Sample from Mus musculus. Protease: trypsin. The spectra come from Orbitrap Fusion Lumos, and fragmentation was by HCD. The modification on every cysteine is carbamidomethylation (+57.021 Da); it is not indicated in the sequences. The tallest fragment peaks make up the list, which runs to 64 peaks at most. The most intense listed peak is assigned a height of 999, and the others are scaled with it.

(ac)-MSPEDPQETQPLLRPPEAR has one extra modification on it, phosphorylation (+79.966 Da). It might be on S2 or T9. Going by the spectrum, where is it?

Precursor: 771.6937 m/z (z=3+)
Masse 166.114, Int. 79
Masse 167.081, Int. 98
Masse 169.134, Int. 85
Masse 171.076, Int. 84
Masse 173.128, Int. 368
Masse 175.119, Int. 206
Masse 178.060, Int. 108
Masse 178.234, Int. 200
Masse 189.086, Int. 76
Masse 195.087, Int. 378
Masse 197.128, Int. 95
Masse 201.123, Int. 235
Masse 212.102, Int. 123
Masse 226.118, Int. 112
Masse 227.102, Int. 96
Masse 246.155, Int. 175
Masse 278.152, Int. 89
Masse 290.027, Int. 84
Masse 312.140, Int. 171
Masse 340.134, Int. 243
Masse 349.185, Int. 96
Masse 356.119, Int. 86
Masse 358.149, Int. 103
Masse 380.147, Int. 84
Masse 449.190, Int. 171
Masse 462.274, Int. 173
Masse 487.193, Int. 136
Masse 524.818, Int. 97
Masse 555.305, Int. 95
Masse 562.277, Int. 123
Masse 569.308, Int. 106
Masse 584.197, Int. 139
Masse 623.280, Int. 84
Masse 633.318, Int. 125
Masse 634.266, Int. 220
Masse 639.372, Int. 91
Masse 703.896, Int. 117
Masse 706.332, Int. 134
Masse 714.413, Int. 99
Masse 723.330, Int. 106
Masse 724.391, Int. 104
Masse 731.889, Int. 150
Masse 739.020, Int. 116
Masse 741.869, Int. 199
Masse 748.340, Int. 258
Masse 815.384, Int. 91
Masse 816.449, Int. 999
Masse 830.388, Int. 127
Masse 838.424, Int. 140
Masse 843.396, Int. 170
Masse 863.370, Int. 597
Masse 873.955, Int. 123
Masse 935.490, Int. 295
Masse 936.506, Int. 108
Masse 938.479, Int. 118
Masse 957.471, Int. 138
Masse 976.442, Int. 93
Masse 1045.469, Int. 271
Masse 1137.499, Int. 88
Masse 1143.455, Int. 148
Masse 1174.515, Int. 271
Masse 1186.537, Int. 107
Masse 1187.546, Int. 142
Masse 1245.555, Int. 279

The modification is on S2: (ac)-MS(ph)PEDPQETQPLLRPPEAR. The fragment evidence, y14²⁺ at 816.449, y15²⁺ at 873.955 and y16²⁺ at 938.479, agrees with S2 but not with T9.

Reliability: confident
Fragment ions: y1 +R = 175.12 | y2 +A = 246.16 | y5 +PPE = 569.31 | y9²⁺ = 524.82 | y11²⁺ +TQ = 639.37 | y12²⁺ +E = 703.90 | y14²⁺ +PQ = 816.45 | y15²⁺ +D = 873.96 | y16²⁺ +E = 938.48 | b3-H3PO4 = 340.13 | b5-H3PO4 = 584.20 | p-H3PO4³⁺ = 739.02